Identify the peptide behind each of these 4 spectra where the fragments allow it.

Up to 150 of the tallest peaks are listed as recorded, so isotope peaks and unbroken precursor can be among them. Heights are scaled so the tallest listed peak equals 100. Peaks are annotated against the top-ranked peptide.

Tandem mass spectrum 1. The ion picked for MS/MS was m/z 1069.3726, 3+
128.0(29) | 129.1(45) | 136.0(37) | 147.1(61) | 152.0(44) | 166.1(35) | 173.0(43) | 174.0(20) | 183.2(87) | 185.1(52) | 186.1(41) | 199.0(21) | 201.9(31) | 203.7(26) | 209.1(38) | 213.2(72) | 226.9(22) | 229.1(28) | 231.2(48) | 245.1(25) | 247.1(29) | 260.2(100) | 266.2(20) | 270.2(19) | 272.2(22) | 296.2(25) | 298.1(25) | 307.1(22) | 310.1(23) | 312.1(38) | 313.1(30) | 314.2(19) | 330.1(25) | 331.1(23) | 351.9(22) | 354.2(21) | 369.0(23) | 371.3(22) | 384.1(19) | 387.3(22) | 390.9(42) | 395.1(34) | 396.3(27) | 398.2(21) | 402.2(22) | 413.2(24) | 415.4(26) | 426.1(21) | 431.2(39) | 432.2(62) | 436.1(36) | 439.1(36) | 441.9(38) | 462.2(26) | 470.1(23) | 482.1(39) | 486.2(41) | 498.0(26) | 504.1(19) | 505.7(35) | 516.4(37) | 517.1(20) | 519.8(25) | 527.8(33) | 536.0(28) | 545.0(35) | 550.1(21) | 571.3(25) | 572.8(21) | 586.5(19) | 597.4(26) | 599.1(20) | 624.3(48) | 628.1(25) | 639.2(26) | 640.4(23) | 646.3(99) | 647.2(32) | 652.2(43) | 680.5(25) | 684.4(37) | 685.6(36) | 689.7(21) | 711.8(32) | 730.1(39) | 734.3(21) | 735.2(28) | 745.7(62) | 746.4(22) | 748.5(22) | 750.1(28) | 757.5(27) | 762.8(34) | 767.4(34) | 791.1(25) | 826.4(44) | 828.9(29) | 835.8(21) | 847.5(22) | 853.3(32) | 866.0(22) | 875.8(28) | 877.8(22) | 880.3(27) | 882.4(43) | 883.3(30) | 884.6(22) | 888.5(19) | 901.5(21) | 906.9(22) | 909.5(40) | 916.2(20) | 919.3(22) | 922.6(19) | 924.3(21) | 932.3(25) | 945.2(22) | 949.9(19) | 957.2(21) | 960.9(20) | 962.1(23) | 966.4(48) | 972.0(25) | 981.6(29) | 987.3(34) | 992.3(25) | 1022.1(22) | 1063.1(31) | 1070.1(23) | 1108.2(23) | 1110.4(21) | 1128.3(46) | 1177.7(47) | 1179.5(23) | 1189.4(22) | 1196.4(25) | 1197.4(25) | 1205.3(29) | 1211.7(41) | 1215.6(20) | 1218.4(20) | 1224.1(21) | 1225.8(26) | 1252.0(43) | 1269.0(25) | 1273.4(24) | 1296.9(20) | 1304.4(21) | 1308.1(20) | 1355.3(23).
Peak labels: 147.1 -> y1; 260.2 -> y2; 432.2 -> y4; 646.3 -> y6; 745.7 -> y7; 882.4 -> y8; 981.6 -> y9; 1211.7 -> y11; 486.2 -> y13(3+); 330.1 -> b3; 431.2 -> b4; 957.2 -> b8; 129.1 -> y1-H2O; 413.2 -> b4-H2O; 173.0 -> a2; 647.2 -> y6+i; 883.3 -> y8+i
Ranked matches: {"VTETEDDS[+79.9663]DS[+79.9663]DS[+79.9663]DDDEDDVHVTIGDIK": "very weak, 30%", "VT[+79.9663]ETEDDS[+79.9663]DS[+79.9663]DSDDDEDDVHVTIGDIK": "very weak, 15%", "VT[+79.9663]ETEDDS[+79.9663]DSDS[+79.9663]DDDEDDVHVTIGDIK": "very weak, 15%", "VT[+79.9663]ETEDDSDS[+79.9663]DS[+79.9663]DDDEDDVHVTIGDIK": "very weak, 10%", "none of these": "very weak, 30%"}
Too few site-determining ions to place the modification firmly.

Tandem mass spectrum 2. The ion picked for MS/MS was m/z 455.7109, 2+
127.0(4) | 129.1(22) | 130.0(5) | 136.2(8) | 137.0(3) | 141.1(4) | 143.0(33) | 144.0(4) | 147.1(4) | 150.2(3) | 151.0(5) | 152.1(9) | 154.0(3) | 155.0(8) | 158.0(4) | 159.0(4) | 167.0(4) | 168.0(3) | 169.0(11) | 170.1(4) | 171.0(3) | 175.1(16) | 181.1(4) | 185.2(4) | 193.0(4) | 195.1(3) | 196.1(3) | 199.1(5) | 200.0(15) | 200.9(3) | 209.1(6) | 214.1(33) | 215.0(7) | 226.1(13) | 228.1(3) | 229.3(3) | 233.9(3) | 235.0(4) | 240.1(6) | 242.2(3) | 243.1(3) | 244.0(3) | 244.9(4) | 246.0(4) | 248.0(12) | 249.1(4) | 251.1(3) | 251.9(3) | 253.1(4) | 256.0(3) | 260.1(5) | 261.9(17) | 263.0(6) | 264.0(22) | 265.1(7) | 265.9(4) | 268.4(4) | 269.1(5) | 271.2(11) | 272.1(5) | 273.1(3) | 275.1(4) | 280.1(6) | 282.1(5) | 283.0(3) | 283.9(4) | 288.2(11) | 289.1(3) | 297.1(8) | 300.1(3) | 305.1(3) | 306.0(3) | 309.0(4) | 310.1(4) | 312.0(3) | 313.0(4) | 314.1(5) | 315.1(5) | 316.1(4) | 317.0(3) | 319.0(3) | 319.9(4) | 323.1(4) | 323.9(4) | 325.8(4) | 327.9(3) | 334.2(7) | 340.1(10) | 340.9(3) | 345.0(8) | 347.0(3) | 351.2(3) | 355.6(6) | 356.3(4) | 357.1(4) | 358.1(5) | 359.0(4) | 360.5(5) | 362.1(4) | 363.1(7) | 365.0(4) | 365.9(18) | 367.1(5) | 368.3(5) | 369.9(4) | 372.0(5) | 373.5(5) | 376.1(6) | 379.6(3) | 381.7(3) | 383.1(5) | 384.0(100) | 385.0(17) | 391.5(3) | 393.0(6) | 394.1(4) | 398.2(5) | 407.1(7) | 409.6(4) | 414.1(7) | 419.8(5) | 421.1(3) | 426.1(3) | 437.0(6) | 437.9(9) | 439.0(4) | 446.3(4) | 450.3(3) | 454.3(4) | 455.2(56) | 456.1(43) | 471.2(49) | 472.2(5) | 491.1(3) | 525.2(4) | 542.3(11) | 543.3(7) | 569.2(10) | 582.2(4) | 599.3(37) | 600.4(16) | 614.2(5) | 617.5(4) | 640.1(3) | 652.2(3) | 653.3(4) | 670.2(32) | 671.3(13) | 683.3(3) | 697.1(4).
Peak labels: 175.1 -> y1; 288.2 -> y2; 569.2 -> y5; 143.0 -> b2; 214.1 -> b3; 271.2 -> b4; 471.2 -> y5-H3PO4; 542.3 -> y6-H3PO4; 599.3 -> y7-H3PO4; 670.2 -> y8-H3PO4; 253.1 -> b4-H2O; 525.2 -> b8-H3PO4; 472.2 -> y5-H3PO4+i; 600.4 -> y7-H3PO4+i; 671.3 -> y8-H3PO4+i
Ranked matches: {"AAAGAGGS[+79.9663]LR": "very strong, 99%"}
Calculated mass: 909.4069 Da
Intensity explained: 24%
Backbone bonds with an ion: 6 of 9
Source protein: Leucine zipper putative tumor suppressor 2 (Lzts2, Q91YU6)
Position in protein: 565-574

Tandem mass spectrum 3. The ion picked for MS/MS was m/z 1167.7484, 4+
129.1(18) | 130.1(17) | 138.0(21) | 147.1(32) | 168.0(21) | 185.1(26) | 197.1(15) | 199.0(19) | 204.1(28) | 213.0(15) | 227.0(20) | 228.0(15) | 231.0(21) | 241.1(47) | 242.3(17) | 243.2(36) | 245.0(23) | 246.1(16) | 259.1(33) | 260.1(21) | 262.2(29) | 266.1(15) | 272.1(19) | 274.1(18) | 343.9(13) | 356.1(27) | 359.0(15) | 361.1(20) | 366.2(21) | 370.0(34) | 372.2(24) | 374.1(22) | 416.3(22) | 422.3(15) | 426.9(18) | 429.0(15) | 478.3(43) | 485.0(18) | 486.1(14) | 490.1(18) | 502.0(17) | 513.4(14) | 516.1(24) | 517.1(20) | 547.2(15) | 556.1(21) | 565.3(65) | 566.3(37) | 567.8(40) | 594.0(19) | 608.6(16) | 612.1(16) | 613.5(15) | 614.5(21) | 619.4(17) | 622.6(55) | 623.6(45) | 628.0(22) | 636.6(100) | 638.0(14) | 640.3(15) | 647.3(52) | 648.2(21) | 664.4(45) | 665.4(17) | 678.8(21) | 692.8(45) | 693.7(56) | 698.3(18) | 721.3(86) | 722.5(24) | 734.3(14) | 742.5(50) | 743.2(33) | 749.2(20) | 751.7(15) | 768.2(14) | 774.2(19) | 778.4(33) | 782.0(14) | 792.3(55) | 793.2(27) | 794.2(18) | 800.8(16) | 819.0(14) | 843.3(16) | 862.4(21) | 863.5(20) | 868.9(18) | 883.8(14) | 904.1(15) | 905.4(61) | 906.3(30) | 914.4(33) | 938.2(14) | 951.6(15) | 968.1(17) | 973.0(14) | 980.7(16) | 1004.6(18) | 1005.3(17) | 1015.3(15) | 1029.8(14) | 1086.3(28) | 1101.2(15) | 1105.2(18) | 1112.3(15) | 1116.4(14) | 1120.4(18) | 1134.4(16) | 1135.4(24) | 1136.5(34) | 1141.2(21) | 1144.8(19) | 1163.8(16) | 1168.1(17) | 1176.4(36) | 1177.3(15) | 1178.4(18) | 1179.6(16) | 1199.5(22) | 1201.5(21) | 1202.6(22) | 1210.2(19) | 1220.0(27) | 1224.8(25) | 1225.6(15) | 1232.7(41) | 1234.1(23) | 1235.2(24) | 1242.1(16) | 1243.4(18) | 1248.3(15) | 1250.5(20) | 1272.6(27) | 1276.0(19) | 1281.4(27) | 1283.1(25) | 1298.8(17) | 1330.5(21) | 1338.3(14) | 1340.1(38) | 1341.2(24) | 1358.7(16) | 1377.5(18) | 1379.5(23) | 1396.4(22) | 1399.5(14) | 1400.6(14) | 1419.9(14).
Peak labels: 147.1 -> y1; 262.2 -> y2; 478.3 -> y4; 565.3 -> y5; 664.4 -> y6; 721.3 -> y7; 792.3 -> y8; 905.4 -> y9; 1004.6 -> y10; 1377.5 -> y13; 266.1 -> b2; 516.1 -> b4; 647.3 -> b5; 843.3 -> b7; 914.4 -> b8; 1201.5 -> b11; 1283.1 -> b22(2+); 1396.4 -> b24(2+); 1234.1 -> b22-H3PO4(2+); 361.1 -> b3-H2O or y7(2+); 648.2 -> b5+i; 665.4 -> y6+i; 722.5 -> y7+i; 793.2 -> y8+i; 906.3 -> y9+i
Ranked matches: {"HQLHMPVATADES[+79.9663]PTS[+79.9663]EGEEEELLLEEEEEDVLAGVSSEDK": "weak, 50%", "HQLHMPVATADES[+79.9663]PT[+79.9663]SEGEEEELLLEEEEEDVLAGVSSEDK": "very weak, 30%", "HQLHMPVAT[+79.9663]ADES[+79.9663]PTSEGEEEELLLEEEEEDVLAGVSSEDK": "very weak, 10%"}
Too few site-determining ions to place the modification firmly.
Source protein: MPN domain-containing protein (Mpnd, Q3TV65)
Position in protein: 156-196

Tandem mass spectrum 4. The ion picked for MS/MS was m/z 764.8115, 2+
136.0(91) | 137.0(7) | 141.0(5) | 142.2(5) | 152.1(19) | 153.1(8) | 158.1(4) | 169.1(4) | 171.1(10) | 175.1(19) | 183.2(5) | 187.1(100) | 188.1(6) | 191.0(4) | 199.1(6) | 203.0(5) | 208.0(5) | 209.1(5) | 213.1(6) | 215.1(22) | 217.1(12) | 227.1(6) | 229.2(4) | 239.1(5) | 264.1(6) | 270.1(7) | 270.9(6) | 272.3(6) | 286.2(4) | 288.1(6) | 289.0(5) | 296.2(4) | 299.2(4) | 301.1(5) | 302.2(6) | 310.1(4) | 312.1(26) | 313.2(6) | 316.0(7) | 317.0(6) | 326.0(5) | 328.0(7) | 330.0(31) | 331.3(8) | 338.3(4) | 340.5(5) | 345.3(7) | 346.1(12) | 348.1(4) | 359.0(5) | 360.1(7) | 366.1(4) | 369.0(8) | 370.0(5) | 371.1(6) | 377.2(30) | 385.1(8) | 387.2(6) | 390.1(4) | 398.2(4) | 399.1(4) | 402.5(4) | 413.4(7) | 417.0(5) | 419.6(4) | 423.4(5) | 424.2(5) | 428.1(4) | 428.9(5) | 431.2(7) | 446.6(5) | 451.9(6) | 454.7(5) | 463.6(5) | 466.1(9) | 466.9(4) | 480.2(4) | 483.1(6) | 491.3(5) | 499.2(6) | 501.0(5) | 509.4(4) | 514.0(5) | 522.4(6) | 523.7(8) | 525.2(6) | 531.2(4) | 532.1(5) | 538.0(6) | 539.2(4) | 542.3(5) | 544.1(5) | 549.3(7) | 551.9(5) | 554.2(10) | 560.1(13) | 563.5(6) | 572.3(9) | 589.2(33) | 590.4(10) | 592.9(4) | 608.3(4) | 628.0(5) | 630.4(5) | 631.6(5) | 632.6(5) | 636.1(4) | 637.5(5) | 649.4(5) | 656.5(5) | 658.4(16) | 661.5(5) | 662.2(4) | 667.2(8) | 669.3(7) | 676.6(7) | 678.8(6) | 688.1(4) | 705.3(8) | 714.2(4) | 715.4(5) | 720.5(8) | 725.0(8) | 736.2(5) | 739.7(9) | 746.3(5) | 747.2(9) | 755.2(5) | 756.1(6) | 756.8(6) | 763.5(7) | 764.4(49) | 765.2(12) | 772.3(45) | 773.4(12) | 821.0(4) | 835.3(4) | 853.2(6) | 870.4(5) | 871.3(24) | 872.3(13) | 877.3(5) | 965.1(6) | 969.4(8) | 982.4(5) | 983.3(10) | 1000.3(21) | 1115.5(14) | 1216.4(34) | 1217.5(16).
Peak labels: 175.1 -> y1; 377.2 -> y3; 589.2 -> y5; 969.4 -> y8; 215.1 -> b2; 431.2 -> b4; 560.1 -> b5; 572.3 -> y5-NH3; 330.0 -> y6-H3PO4(2+); 772.3 -> y7-H3PO4; 871.3 -> y8-H3PO4; 1000.3 -> y9-H3PO4; 1115.5 -> y10-H3PO4; 1216.4 -> y11-H3PO4; 705.3 -> y12-H2O(2+); 187.1 -> a2; 288.1 -> a3; 590.4 -> y5+i; 872.3 -> y8-H3PO4+i; 1217.5 -> y11-H3PO4+i
Ranked matches: {"TLTDEVNS[+79.9663]PDSDR": "very strong, 99%"}
Calculated mass: 1527.6090 Da
Intensity explained: 33%
Backbone bonds with an ion: 6 of 12
Source protein: SWI/SNF complex subunit SMARCC2 (Smarcc2, Q6PDG5)
Position in protein: 276-288

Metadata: Organism: Mus musculus. Cell lysates in-gel digested with trypsin or in-solution digested with sequential TiO2/Fe-NTA phosphopeptide enrichment (n=3 per group); nanoLC-ESI-MS/MS positive mode on Orbitrap Fusion Lumos; Mascot/Scaffold search, Progenesis label-free quantification. These spectra were measured on Orbitrap Fusion Lumos. Fragments were measured at unit resolution, so match them within 0.5 m/z.